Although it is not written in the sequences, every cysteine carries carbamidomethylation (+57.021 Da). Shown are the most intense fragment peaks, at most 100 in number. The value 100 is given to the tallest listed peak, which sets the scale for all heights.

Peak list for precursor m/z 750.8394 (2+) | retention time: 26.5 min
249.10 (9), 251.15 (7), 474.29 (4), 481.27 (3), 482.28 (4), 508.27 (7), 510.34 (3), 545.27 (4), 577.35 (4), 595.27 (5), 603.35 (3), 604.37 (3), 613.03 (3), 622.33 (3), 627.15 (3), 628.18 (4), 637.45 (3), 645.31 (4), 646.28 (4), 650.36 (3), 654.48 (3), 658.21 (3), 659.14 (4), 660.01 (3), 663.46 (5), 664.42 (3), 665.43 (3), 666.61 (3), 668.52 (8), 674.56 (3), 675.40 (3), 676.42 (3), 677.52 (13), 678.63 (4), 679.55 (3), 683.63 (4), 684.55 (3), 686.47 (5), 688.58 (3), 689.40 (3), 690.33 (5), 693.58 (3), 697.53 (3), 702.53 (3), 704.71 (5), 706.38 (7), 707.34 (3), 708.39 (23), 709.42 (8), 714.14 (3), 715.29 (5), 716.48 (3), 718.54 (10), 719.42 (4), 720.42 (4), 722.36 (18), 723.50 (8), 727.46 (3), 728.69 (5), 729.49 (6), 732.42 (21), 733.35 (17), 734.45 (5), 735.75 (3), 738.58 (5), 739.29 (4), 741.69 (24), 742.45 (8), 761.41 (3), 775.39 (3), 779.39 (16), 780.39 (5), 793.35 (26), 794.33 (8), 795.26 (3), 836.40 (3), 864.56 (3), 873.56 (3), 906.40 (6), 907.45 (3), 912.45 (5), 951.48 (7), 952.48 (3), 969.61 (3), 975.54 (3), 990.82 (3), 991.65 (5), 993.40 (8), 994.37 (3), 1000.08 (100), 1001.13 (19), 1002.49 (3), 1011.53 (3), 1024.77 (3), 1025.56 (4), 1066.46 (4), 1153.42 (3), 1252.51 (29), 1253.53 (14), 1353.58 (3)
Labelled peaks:
| m/z | ion |
|---|---|
| 249.10 | y2 |
| 722.36 | y7 |
| 793.35 | y8 |
| 906.40 | y9 |
| 993.40 | y10 |
| 508.27 | b4 |
| 595.27 | b5 |
| 708.39 | b6 |
| 779.39 | b7 |
| 836.40 | b8 |
| 951.48 | b9 |
| 1066.46 | b10 |
| 1153.42 | b11 |
| 1252.51 | b12 |
| 1353.58 | b13 |
| 677.52 | b13++ |
| 775.39 | y8-H2O |
| 975.54 | y10-H2O |
| 690.33 | b6-H2O |
| 761.41 | b7-H2O |
| 741.69 | parent-H2O++ |
| 709.42 | b6 iso1 |
| 723.50 | y7 iso1 |
| 780.39 | b7 iso1 |
| 794.33 | y8 iso1 |
| 907.45 | y9 iso1 |
| 952.48 | b9 iso1 |
| 994.37 | y10 iso1 |
| 1253.53 | b12 iso1 |
Peptide candidates: {"SKEYSIAGDDSVTE": "99%"}
Mods: none
Chemical formula: C62H97N15O28
Theoretical neutral mass: 1499.6627 Da
Precursor error: +1.0 ppm
Backbone bonds with an ion: 10 of 13
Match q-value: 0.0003
Order not fixed by the main ion series: S1-Y4

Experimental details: Instrument: Orbitrap Fusion ETD (fragmentation by CID). MS2 resolution: low (0.5 m/z tolerance). Origin: chemical peptide synthesis.